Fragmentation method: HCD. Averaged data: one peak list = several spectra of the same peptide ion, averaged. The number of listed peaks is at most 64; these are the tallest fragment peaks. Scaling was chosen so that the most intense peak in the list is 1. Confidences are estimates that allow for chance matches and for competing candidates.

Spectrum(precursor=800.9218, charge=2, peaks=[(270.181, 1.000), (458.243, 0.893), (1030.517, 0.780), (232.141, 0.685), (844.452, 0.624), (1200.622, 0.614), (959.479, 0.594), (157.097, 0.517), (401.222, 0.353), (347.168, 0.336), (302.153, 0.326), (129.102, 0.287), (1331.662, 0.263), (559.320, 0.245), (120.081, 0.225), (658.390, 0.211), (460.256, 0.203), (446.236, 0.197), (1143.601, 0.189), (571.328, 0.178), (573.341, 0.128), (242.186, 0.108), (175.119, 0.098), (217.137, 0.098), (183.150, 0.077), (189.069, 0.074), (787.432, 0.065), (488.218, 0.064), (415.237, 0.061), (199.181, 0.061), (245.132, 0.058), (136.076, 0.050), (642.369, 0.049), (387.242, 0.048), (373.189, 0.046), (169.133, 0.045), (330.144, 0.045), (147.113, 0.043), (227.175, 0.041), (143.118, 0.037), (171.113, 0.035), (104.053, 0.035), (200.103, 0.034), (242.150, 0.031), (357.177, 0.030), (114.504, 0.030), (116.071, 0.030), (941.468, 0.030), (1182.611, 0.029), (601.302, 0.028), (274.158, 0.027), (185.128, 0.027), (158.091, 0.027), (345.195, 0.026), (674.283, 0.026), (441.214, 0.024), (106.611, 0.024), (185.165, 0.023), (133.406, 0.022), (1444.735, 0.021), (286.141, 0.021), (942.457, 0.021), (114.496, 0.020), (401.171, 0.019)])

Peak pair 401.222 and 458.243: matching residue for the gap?
They sit 57.021 apart, and that matches glycine (G) (residue mass 57.021).

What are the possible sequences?
(carb)-LIMGLADGEVLVDGR
Confidence in the match: 99%

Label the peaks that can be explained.
- 104.053: M immonium
- 129.102: a1
- 143.118: int. GL-CO
- 157.097: b1
- 158.091: y1-NH3
- 171.113: int. GL
- 175.119: y1
- 185.128: int. LA
- 189.069: int. MG
- 217.137: int. IM-CO
- 232.141: y2
- 242.150: int. GLA
- 242.186: a2
- 245.132: int. IM
- 270.181: b2
- 286.141: int. GEV
- 302.153: int. IMG
- 330.144: y3-NH3
- 347.168: y3
- 357.177: int. GLAD
- 373.189: int. MGLA
- 401.171: int. DGEV
- 401.222: b3
- 415.237: int. IMGL
- 446.236: y4
- 458.243: b4
- 559.320: y5
- 571.328: b5
- 642.369: b6
- 658.390: y6
- 787.432: y7
- 844.452: y8
- 941.468: y9-H2O
- 942.457: y9-NH3
- 959.479: y9
- 1030.517: y10
- 1143.601: y11
- 1182.611: y12-H2O
- 1200.622: y12
- 1331.662: y13
- 1444.735: y14